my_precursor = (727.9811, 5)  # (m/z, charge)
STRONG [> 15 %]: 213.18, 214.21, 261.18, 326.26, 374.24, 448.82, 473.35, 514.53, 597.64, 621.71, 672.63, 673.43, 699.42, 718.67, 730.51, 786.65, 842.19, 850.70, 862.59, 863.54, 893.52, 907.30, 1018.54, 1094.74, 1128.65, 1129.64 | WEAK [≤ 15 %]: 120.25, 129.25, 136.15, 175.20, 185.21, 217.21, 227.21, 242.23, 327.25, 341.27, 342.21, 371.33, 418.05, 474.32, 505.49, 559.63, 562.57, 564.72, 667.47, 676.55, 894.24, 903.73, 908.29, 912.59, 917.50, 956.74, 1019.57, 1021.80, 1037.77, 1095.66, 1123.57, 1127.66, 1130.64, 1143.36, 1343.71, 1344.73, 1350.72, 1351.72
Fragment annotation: 175.20 is y1 +R, 917.50 is y7, 1018.54 is y8 +T, 1343.71 is y11 +PEV, 672.63 is y11 2+, 786.65 is y13 2+ +ID, 850.70 is y14 2+ +Q, 907.30 is y15 2+ +L, 956.74 is y16 2+ +V, 1094.74 is y18 2+ +FE, 1143.36 is y19 2+ +P, 1037.77 is y26 3+, 371.33 is b3 +LTR, 699.42 is b7, 505.49 is b9 2+ +YF, 1123.57 is b10 +N, 562.57 is b10 2+, 1350.72 is b12 +LN, 862.59 is b15 2+ or b8, 120.25 is immonium F, 136.15 is immonium Y, 1019.57 is y8 isotope, 1344.73 is y11 isotope, 1351.72 is b12 isotope
Top hit: LTRPGSSYFNLNPFEVLQIDPEVTDEEIKKR picked at isotope +1
Estimated probability: 80%
Close rivals: other, 20%

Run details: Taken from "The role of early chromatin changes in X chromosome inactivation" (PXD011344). Species sampled: Mus musculus. Sample details: strain: TX1072 female embryonic stem cell line or derived clone; material: embryonic stem cell nuclear extract; extract: anti-FLAG immunoprecipitation, on-bead digest. Digested with trypsin. Fragmentation by HCD; spectra measured on Orbitrap Fusion. Fragment tolerance: 0.5 m/z.